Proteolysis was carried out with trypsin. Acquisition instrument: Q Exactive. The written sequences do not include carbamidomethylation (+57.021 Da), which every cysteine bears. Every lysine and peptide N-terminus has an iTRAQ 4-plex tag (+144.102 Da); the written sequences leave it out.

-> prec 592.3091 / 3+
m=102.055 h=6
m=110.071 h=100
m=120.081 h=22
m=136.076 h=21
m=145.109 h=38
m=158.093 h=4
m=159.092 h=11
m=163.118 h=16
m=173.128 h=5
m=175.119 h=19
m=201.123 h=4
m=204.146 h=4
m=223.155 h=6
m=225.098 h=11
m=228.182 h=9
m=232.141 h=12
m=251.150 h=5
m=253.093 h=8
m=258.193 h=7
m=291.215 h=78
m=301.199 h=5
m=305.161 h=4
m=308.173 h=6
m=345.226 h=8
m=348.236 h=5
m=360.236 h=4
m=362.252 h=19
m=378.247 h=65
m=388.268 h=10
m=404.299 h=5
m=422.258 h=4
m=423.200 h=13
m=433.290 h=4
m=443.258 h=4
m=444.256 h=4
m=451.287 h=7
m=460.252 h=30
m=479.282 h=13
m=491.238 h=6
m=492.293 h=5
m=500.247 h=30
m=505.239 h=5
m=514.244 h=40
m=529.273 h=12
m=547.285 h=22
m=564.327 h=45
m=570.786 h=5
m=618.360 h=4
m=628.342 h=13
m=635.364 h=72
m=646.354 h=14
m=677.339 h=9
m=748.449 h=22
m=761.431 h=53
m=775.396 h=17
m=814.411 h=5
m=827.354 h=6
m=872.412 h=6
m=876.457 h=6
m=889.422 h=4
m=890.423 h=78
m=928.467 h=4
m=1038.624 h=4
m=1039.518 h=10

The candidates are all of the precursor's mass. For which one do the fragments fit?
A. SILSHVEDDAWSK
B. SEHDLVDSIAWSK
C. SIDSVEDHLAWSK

Candidate C: SIDSVEDHLAWSK. Match counts for b and y ions: 7 for A, 8 for B and 15 for C.

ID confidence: high
Peak assignments:
immonium E: 102.055
immonium H: 110.071
tag ion: 145.109
immonium W: 159.092
a1: 204.146
internal HL-CO: 223.155
internal DH-CO: 225.098
b1: 232.141
internal HL: 251.150
internal DH: 253.093
y1: 291.215
b2: 345.226
y2-H2O: 360.236
y2: 378.247
y6²⁺: 443.258
b3: 460.252
b8-H2O²⁺: 505.239
b8²⁺: 514.244
b4-H2O: 529.273
b4: 547.285
y3: 564.327
b9²⁺: 570.786
a5: 618.360
b5-H2O: 628.342
y4: 635.364
b5: 646.354
y5: 748.449
b6: 775.396
b7-H2O: 872.412
b7: 890.423